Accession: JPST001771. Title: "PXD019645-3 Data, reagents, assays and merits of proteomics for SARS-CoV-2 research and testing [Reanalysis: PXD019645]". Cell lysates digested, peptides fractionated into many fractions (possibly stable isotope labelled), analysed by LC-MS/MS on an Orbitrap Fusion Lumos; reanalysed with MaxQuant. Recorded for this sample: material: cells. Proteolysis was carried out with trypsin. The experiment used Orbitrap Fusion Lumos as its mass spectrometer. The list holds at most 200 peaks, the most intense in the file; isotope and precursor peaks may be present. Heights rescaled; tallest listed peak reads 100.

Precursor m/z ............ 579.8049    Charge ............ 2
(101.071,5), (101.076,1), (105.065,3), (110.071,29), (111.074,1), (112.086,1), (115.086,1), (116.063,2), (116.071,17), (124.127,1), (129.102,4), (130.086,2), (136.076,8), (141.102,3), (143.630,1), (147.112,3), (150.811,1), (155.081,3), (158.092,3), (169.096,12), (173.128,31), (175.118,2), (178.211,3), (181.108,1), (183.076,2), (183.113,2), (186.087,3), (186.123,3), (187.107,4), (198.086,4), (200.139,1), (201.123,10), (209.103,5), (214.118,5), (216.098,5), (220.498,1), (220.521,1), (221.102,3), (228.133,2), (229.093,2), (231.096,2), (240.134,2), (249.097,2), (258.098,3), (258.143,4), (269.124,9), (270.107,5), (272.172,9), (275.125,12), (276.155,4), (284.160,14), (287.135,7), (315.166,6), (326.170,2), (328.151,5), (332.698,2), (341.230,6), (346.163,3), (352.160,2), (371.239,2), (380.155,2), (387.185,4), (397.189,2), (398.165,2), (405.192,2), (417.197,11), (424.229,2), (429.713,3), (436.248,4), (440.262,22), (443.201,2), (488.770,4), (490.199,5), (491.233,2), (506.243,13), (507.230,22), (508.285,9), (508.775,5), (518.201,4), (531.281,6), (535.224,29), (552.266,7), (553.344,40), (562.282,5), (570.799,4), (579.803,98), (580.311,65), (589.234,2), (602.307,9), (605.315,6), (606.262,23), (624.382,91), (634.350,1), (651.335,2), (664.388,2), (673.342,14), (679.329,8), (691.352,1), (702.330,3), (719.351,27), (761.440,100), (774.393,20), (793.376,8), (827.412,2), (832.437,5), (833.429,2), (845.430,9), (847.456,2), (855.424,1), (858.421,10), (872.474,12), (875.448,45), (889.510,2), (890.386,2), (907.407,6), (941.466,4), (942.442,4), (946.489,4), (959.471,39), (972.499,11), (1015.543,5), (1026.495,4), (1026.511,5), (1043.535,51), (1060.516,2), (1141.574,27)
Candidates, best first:
1. [Gln->pyro-Glu]-QASQHALRPAP: 0.99
Formula: C50H79N17O15 | Error: +0.9 ppm | Explained intensity: 60% | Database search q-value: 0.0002 | Order not shown by the fragments: Q1-A2
Fragment annotation:
Imm-Q 101.071
Imm-H 110.071
Imm-H iso1 111.074
Imm-R-NH3 112.086
y1 116.071
a2 155.081
y2-H2O 169.096
internal HA-CO 181.108
b2 183.076
y2 187.107
internal SQ-H2O 198.086
internal HA 209.103
internal SQ 216.098
internal ASQ-H2O 269.124
b3 270.107
y3 284.160
internal ASQ 287.135
internal ALR 341.230
b4-H2O 380.155
b4 398.165
b8-NH3++ 429.713
y4 440.262
y9++ 488.770
a5 507.230
b5-NH3 518.201
b5 535.224
y5 553.344
precursor-H2O++ 570.799
precursor++ 579.803
b6-NH3 589.234
b6 606.262
y6 624.382
a7 691.352
b7 719.351
y7 761.440
a8 847.456
b8-NH3 858.421
y8-NH3 872.474
b8 875.448
b9 972.499
a10 1015.543
b10-NH3 1026.511
b10 1043.535